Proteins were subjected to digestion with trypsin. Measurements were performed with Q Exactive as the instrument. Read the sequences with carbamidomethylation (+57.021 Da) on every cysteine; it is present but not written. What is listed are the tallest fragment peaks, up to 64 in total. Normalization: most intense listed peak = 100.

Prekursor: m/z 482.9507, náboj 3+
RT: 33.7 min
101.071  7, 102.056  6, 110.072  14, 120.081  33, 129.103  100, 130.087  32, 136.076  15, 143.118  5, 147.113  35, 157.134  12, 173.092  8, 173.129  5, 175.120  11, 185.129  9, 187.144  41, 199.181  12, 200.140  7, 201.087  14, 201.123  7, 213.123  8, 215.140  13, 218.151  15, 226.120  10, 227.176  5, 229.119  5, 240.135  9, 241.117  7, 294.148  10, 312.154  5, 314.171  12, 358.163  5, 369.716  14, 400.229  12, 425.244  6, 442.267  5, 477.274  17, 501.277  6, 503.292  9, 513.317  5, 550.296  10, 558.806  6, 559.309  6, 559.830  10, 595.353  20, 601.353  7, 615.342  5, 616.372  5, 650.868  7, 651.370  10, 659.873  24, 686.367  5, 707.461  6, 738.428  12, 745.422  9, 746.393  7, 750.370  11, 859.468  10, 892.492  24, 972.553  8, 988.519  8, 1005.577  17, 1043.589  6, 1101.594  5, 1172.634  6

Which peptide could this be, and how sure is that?
KEALLFEREIAK
Certainty: very high

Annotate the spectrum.
ion	m/z
y1 +K	147.113
y2 +A	218.151
y6	745.422
y7 +F	892.492
y8 +L	1005.577
y8^2+	503.292
y9^2+ +L	559.830
y10^2+ +A	595.353
y11^2+ +E	659.873
b4	442.267
b9^2+	558.806
b11^2+ +IA	650.868
y1-H2O	129.103
y1-NH3	130.087
y2-H2O	200.140
y2-NH3	201.123
b2-H2O	240.135
b2-NH3	241.117
b3-NH3	312.154
b4-NH3	425.244
b4-NH3^2+	213.123
b9-NH3^2+	550.296
parent-NH3^3+	477.274
internal AL-CO	157.134
internal EA-CO	173.092
internal AL	185.129
internal LL-CO	199.181
internal EA	201.087
internal LL	227.176
internal EAL	314.171
imm(E)	102.056
imm(F)	120.081
b9^2+ iso1	559.309
b11^2+ iso1	651.370

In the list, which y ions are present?
y1, y2, y6, y7, y8, y9, y10 and y11.

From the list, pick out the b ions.
b4, b9 and b11.